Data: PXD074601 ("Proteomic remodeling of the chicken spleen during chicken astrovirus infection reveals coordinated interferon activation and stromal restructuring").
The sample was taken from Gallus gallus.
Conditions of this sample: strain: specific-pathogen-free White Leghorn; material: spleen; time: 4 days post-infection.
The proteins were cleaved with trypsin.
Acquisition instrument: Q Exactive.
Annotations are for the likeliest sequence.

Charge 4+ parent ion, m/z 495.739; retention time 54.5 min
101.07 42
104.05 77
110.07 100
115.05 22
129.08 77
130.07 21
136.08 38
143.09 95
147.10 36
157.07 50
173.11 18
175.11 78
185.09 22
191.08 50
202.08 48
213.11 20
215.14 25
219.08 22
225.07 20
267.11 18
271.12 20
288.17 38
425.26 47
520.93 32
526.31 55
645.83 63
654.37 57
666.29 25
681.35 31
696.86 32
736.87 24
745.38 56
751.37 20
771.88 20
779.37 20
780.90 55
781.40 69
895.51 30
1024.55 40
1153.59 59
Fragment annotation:
425.26: y3
526.31: y4
654.37: y5
895.51: y7
1024.55: y8
1153.59: y9
645.83: y10++
681.35: y11++
745.38: y13++
780.90: y14++
520.93: y14+++
202.08: b2
736.87: y13-NH3++
191.08: int SM-CO
219.08: int SM
267.11: int HE
101.07: immonium Q
104.05: immonium M
110.07: immonium H
781.40: y14++ iso1
Peptide: NSSMAGAAHEELQQTHIR
Est. probability: 99%
Calculated monoisotopic mass: 1978.9279 Da
Intensity explained: 58%
Backbone bonds with an ion: 11 of 17
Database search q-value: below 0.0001
Taxon: Gallus gallus